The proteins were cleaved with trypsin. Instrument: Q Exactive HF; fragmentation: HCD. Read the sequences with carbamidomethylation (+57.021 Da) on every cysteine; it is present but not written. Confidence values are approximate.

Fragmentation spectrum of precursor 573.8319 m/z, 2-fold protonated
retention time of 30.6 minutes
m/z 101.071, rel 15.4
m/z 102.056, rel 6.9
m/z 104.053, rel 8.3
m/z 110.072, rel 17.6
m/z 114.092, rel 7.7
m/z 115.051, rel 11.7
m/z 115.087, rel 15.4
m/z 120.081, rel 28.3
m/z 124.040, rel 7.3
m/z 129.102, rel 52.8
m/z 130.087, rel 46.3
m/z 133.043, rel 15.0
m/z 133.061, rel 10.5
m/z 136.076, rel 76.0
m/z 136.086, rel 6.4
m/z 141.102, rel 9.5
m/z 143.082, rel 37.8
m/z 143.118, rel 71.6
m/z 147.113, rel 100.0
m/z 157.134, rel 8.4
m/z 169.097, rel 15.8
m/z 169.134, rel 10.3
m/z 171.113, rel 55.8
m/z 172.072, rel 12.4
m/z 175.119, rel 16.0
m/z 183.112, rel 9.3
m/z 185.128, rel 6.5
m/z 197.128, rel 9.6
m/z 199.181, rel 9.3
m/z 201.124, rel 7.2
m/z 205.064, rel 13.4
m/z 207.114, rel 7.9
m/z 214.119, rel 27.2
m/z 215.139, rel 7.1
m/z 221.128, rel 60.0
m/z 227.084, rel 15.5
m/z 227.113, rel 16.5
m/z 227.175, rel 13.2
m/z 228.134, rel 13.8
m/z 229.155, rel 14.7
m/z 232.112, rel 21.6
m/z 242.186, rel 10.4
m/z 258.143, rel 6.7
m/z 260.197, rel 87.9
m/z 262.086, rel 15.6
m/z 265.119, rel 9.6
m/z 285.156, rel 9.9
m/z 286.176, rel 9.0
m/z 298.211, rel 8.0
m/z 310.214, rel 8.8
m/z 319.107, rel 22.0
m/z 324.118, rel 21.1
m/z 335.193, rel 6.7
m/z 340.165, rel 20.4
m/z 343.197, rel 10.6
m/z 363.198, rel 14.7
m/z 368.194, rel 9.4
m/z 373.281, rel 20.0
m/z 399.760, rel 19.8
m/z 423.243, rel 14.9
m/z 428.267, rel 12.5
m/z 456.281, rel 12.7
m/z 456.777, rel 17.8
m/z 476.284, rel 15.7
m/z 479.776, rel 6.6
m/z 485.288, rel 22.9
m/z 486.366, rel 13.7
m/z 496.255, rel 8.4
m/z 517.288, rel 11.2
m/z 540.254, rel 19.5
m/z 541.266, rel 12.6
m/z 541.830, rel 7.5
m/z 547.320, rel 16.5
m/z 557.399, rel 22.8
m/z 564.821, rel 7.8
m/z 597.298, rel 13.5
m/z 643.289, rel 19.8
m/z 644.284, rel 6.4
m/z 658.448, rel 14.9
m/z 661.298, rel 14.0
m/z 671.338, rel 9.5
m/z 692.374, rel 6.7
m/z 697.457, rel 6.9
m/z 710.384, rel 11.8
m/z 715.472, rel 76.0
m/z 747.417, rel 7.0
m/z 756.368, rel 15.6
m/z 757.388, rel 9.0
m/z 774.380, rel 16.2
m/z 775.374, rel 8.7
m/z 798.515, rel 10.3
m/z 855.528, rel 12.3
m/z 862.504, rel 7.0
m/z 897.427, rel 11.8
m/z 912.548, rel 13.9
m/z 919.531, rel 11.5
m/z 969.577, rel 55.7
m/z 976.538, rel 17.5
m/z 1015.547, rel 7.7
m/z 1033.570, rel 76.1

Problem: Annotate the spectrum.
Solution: 147.11 (y1 +K); 260.20 (y2 +L); 373.28 (y3 +I); 486.37 (y4 +L); 557.40 (y5 +A); 658.45 (y6 +T); 715.47 (y7 +G); 862.50 (y8 +M[Oxidation]); 919.53 (y9 +G); 1033.57 (y11 +GG); 517.29 (y11++); 171.11 (b2 +IG); 228.13 (b3 +G); 285.16 (b4 +G); 661.30 (b8); 774.38 (b9 +L); 129.10 (y1-H2O); 130.09 (y1-NH3); 242.19 (y2-H2O); 697.46 (y7-H2O); 423.24 (y8-NH3++); 855.53 (y9-CH4SO); 912.55 (y10-CH4SO); 479.78 (y10-H2O++); 969.58 (y11-CH4SO); 485.29 (y11-CH4SO++); 368.19 (b5-CH4SO); 597.30 (b8-CH4SO); 643.29 (b8-H2O); 710.38 (b9-CH4SO); 756.37 (b9-H2O); 143.12 (a2); 541.83 (p-CH4SO++); 564.82 (p-H2O++); 115.05 (int. GG); 157.13 (int. AL-CO); 172.07 (int. GGG); 185.13 (int. AL); 199.18 (int. LI-CO); 205.06 (int. GM[Oxidation]); 227.18 (int. LI); 262.09 (int. GGM[Oxidation]); 286.18 (int. TAL); 298.21 (int. ALI); 319.11 (int. GGGM[Oxidation]); 343.20 (int. GTAL); 104.05 (Imm-M)

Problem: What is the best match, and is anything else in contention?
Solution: IGGGM[Oxidation]GTALILK
Chance of being right: 99%

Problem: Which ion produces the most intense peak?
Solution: The ion at m/z 147.113 is y1, corresponding to the last residue (K), charge 1+.